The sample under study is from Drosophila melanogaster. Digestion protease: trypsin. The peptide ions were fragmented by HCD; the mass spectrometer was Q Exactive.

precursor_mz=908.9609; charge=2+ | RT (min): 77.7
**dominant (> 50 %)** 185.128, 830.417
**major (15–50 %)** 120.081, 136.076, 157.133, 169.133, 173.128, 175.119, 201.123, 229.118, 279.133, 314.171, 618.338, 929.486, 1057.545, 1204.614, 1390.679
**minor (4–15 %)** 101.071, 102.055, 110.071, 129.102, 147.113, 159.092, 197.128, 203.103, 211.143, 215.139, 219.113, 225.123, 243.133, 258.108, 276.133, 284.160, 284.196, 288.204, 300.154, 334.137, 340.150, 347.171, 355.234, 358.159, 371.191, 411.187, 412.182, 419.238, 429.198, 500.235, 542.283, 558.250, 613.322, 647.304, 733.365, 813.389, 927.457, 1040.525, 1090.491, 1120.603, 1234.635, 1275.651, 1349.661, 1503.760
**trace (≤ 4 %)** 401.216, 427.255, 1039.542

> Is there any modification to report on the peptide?
Modifications to report: none.

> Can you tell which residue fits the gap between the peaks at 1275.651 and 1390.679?
They sit 115.028 apart, and that matches aspartate (D) (residue mass 115.027).

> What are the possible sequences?
AIELDAFQVPDAQMLR
Confidence: fairly high

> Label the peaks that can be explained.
[(830.42, "y7"), (185.13, "b2"), (618.34, "y5"), (157.13, "a2"), (929.49, "y8"), (1057.55, "y9"), (1204.61, "y10"), (314.17, "b3"), (120.08, "immonium F"), (201.12, "internal LD-CO"), (175.12, "y1"), (169.13, "internal VP-CO"), (1390.68, "y12"), (229.12, "internal LD"), (1275.65, "y11"), (340.15, "internal ELD-H2O"), (197.13, "internal VP"), (243.13, "internal IE"), (613.32, "b6"), (358.16, "internal ELD"), (102.06, "immonium E"), (276.13, "internal FQ"), (300.15, "internal LDA"), (1040.53, "y9-NH3"), (419.24, "y3"), (225.12, "internal IE-H2O"), (429.20, "internal ELDA"), (101.07, "immonium Q"), (542.28, "b5"), (412.18, "internal PDAQ"), (813.39, "y7-NH3"), (215.14, "internal IE-CO"), (347.17, "internal AFQ"), (334.14, "internal DAF"), (733.37, "y6"), (219.11, "internal AF"), (288.20, "y2"), (1503.76, "y13"), (1039.54, "y9-H2O"), (427.26, "b4")]

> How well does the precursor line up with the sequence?
The theoretical m/z is 908.9667, which gives an error of -6.4 ppm.